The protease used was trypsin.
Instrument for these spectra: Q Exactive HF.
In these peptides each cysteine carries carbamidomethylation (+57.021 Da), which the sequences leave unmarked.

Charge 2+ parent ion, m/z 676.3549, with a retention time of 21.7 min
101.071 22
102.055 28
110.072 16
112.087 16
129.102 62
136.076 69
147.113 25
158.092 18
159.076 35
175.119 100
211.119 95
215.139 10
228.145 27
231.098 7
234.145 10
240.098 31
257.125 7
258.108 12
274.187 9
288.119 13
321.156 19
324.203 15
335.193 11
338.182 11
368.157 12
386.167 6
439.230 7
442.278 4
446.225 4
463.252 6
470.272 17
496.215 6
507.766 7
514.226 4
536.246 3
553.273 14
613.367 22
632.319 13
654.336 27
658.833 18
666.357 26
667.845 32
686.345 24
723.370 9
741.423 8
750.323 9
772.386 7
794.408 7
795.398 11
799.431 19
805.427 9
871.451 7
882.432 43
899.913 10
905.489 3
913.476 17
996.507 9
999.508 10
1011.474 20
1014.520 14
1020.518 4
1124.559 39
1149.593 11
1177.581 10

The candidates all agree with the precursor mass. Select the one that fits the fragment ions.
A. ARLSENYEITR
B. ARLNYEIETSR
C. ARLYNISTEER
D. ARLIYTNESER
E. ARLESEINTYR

The answer is E.

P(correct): 99%
Assignments: 102.055 [imm(E)], 112.087 [imm(R-NH3)], 136.076 [imm(Y)], 158.092 [y1-NH3], 175.119 [y1], 211.119 [b2-NH3], 228.145 [b2], 321.156 [y2-NH3], 324.203 [b3-NH3], 338.182 [y2], 439.230 [y3], 442.278 [a4], 470.272 [b4], 507.766 [b9++], 536.246 [y4-NH3], 553.273 [y4], 632.319 [y10-NH3++], 666.357 [y5], 667.845 [parent-NH3++], 686.345 [b6], 795.398 [y6], 799.431 [b7], 882.432 [y7], 913.476 [b8], 996.507 [b9-H2O], 1011.474 [y8], 1014.520 [b9], 1124.559 [y9], 1149.593 [a10], 1177.581 [b10]
Likely interfering peptide: SAELNKEVSSSTAM[Oxidation]IQTSK (3+, m/z 676.34): 147.113 [y1], 159.076 [b2], 234.145 [y2], 288.119 [b3], 335.193 [y3], 463.252 [y4], 723.370 [y6], 772.386 [b7], 794.408 [y7], 871.451 [b8]